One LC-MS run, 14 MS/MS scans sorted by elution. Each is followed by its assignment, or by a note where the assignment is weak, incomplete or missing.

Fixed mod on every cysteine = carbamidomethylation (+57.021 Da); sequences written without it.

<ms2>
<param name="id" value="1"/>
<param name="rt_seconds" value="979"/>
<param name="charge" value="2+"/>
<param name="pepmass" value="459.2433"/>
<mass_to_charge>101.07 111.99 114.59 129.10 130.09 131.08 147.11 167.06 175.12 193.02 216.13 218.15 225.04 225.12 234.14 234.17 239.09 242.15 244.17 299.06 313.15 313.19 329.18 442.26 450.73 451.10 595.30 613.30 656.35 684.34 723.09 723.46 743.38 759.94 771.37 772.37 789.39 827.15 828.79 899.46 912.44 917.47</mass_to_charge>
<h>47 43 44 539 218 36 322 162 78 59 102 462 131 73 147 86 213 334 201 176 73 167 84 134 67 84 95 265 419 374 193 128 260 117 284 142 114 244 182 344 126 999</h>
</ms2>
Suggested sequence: unidentified

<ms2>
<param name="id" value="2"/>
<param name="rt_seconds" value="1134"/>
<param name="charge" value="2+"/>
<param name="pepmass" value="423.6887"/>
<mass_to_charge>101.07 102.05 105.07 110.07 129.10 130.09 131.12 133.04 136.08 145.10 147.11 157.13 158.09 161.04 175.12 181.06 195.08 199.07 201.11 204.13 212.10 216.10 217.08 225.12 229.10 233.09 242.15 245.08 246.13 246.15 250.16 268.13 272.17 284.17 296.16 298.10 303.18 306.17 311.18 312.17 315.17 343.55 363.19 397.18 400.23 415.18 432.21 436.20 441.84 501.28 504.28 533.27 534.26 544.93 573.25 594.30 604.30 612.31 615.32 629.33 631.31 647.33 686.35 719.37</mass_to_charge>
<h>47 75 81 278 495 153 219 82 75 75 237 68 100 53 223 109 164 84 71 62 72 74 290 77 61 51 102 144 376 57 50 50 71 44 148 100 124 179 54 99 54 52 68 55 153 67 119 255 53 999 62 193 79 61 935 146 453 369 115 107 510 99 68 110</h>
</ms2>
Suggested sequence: unidentified

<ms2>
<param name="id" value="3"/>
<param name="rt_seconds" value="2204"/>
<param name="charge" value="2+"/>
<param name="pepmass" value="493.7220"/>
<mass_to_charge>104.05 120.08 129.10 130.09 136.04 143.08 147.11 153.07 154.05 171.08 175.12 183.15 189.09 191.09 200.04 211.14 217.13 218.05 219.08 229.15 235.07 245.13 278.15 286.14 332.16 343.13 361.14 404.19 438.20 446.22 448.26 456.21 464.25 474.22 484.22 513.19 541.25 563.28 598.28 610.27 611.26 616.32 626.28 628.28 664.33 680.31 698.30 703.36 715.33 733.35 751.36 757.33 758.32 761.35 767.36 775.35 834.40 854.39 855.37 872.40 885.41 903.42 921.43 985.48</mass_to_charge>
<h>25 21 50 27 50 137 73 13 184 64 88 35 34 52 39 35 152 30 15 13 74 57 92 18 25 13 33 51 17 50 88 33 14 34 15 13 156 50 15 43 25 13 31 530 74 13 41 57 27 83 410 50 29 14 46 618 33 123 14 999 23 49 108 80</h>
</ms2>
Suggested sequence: unknown
Part of the spectrum fits: IPFSHNDR/2 at m/z 493.25, with y1 175.12, b2 211.14, y3 404.19, y4 541.25, y5 628.28, y6 775.35, y7 872.40

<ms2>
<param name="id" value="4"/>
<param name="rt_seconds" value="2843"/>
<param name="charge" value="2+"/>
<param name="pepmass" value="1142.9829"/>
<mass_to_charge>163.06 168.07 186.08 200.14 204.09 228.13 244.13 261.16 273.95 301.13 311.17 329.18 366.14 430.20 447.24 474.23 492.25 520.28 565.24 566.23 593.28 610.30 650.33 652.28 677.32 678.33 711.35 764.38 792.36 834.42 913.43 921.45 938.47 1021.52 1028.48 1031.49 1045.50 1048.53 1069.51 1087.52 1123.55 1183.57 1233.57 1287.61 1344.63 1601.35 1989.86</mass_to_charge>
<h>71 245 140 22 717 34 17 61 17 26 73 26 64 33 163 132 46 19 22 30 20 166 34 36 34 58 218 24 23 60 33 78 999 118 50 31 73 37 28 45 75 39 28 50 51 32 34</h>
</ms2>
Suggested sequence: none found

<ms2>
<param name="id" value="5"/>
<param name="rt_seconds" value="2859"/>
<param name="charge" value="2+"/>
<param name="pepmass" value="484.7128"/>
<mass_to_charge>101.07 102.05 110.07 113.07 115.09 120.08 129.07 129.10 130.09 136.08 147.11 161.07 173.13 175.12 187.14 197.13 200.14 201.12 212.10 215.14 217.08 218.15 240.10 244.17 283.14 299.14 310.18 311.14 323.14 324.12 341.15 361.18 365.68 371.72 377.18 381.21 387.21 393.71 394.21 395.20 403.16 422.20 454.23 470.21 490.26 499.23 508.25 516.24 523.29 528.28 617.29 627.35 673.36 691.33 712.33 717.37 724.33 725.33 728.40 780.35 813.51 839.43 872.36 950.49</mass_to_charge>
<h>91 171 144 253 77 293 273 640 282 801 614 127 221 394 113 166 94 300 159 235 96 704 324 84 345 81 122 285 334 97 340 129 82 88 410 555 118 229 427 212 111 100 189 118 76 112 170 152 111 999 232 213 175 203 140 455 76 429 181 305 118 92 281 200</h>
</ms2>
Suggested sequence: GMYYGSYK
Confidence: good, 90%
Fragment assignments:
| m/z | ion |
|---|---|
| 129.10 | y1-H2O |
| 130.09 | y1-NH3 |
| 136.08 | immonium Y |
| 147.11 | y1 |
| 161.07 | a2 |
| 310.18 | y2 |
| 454.23 | y4 |
| 617.29 | y5 |
| 780.35 | y6 |

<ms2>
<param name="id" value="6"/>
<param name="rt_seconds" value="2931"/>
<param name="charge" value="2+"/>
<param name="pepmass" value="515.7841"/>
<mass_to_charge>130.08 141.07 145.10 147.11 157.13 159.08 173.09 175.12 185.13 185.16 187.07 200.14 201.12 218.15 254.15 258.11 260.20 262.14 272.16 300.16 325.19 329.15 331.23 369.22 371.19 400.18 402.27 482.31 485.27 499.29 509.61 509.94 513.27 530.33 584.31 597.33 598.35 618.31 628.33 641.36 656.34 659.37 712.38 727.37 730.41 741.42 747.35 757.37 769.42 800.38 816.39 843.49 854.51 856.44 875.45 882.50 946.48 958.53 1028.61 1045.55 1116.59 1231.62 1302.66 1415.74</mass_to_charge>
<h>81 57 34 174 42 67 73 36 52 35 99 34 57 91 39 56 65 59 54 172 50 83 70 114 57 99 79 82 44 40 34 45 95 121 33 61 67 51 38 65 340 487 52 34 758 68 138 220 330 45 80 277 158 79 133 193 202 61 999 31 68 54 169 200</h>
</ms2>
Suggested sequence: no confident match
Part of the spectrum fits: TAVCDIPPR/2 at m/z 514.76, with b2 173.09, y1 175.12, b3 272.16, y3 369.22, y4 482.31, y5 597.33, y6 757.37, y7 856.44

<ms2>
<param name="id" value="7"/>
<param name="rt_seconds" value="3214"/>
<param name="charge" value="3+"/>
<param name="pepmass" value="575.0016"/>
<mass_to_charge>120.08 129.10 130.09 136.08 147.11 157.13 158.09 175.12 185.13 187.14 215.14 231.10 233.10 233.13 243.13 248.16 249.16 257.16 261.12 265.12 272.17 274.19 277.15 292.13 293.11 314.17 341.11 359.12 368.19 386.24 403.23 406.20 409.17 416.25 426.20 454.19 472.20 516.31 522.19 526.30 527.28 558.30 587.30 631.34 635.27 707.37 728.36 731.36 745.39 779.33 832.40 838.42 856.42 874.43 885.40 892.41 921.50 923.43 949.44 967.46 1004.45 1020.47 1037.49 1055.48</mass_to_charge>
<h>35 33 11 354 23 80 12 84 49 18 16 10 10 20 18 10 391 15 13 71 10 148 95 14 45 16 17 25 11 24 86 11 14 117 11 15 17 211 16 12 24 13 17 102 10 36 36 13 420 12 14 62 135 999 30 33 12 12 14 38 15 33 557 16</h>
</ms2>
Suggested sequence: unassigned
Part of the spectrum fits: IYENDIEVR/2 at m/z 575.79, with y1 175.12, y2 274.19, b2 277.15, y3 403.23, b3 406.20, y4 516.31, y5 631.34, b5 635.27, y6 745.39, y7 874.43, y8 1037.49

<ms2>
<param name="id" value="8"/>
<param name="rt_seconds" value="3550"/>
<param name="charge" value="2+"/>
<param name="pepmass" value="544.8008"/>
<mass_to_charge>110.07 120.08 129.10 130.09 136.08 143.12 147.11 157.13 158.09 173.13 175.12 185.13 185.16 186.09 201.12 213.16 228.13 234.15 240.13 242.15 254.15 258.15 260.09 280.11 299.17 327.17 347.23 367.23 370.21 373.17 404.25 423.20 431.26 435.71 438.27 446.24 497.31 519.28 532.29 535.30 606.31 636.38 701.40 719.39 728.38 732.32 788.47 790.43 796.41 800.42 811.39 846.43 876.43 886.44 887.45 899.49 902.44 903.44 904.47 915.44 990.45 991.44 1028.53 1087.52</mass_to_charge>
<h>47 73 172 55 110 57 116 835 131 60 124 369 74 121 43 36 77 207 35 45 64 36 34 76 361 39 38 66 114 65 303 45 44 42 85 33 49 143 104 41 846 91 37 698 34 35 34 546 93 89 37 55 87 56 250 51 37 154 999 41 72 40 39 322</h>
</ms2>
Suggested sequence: unassigned

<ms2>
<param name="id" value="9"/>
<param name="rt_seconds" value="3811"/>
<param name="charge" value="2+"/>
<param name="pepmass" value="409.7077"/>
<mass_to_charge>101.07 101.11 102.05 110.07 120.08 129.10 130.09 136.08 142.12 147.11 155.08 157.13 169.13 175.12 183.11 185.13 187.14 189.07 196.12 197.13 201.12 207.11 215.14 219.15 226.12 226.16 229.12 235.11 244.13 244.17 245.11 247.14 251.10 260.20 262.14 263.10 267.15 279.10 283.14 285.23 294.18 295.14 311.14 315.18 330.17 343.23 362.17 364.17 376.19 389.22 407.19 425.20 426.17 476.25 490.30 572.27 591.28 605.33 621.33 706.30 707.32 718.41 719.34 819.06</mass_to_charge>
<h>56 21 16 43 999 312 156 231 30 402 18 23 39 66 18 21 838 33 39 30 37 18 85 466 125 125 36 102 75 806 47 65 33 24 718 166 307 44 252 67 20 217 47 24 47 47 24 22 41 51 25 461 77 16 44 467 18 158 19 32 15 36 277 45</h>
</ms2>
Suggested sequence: not identified
Part of the spectrum fits: TLDFVPK/2 at m/z 410.23, with y1 147.11, b2 215.14, y2 244.17, b3 330.17, y3 343.23, y4 490.30, y5 605.33, y6 718.41

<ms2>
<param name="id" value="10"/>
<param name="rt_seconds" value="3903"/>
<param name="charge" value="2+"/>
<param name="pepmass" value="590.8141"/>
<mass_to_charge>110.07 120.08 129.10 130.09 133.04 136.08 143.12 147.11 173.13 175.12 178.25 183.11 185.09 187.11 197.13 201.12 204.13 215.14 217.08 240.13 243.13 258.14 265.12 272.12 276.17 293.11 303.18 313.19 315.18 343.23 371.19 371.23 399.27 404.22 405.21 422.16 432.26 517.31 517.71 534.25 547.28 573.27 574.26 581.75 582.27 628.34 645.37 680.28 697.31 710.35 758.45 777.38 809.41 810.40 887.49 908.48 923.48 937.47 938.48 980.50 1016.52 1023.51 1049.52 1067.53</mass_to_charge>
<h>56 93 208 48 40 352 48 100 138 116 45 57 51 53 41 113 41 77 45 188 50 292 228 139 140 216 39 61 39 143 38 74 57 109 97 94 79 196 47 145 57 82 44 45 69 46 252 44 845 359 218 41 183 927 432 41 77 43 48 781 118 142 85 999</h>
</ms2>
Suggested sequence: unidentified
Part of the spectrum fits: GVDVVYDTVGR/2 at m/z 590.30, with y1 175.12, b3 272.12, y4 432.26, y5 547.28, y6 710.35, y7 809.41, y9 1023.51

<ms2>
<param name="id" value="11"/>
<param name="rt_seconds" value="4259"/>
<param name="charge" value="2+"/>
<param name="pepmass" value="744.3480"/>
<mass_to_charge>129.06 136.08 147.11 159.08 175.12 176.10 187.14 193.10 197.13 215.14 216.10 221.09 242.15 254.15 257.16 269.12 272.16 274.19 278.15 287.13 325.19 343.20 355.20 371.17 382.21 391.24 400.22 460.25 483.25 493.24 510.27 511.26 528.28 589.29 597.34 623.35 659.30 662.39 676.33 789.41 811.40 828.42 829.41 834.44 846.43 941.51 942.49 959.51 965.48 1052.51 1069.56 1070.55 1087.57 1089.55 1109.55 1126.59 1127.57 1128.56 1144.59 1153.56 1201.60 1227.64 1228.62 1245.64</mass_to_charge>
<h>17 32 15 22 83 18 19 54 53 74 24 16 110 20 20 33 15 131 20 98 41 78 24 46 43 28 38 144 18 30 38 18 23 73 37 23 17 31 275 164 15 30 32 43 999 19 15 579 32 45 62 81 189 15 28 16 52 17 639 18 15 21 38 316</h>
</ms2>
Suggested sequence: none found
Part of the spectrum fits: GALTGQLGLSEGEVR/2 at m/z 743.90, with y1 175.12, b3 242.15, y2 274.19, b4 343.20, b5 400.22, y4 460.25, b6 528.28, y5 589.29, y6 676.33, y7 789.41, y8 846.43, y9 959.51, y10 1087.57, y11 1144.59, y12 1245.64

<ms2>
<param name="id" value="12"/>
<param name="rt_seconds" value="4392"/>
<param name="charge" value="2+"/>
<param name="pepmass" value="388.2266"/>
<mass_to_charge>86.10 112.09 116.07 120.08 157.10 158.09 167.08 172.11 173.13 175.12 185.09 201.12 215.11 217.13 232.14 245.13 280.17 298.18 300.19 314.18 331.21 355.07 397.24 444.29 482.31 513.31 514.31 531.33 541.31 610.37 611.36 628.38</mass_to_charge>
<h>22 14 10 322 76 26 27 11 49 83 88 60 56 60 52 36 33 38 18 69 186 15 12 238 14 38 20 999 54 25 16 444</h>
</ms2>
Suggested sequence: MISIVGR
Confidence: good, 90%
Fragment assignments:
| m/z | ion |
|---|---|
| 86.10 | immonium L/I |
| 112.09 | immonium R-NH3 |
| 157.10 | internal VG |
| 158.09 | y1-NH3 |
| 173.13 | internal IS-CO |
| 175.12 | y1 |
| 201.12 | internal IS |
| 215.11 | y2-NH3 |
| 232.14 | y2 |
| 245.13 | b2 |
| 300.19 | internal SIV |
| 314.18 | y3-NH3 |
| 331.21 | y3 |
| 444.29 | y4 |
| 513.31 | y5-H2O |
| 531.33 | y5 |

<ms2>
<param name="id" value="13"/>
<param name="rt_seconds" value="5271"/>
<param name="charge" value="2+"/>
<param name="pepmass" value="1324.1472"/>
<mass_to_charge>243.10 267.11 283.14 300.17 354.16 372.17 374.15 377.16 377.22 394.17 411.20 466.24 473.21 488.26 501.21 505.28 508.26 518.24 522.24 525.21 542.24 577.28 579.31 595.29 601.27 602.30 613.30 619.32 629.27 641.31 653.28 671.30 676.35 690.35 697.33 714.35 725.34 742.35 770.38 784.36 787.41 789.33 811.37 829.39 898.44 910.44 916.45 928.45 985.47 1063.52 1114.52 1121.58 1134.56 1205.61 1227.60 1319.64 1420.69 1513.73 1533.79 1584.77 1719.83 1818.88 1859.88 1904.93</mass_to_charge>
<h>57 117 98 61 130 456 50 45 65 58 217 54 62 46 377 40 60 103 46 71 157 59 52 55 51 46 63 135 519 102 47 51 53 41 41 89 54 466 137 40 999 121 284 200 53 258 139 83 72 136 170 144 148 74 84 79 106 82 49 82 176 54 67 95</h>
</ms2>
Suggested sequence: unidentified

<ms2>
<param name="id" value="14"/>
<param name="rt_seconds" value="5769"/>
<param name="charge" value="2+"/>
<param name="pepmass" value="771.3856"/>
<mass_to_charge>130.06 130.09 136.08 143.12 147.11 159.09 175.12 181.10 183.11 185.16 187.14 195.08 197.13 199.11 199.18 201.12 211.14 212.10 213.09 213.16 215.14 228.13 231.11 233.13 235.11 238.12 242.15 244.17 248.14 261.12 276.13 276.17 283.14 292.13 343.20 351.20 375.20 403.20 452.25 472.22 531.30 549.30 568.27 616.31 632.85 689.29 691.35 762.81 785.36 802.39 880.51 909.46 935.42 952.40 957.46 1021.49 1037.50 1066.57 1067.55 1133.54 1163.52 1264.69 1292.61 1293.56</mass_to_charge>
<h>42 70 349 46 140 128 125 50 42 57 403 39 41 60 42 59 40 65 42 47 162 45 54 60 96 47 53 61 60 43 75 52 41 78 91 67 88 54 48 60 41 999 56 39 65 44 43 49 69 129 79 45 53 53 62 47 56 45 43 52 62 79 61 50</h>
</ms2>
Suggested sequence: unassigned

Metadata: Recorded for this sample: organism: Cuerna striata; material: spermatostyles (pooled from several males); extract: SDS-PAGE gel slice, in-gel tryptic digest; fraction: gel slice 2. The proteins had been digested by trypsin. The instrument used was Orbitrap Fusion Lumos.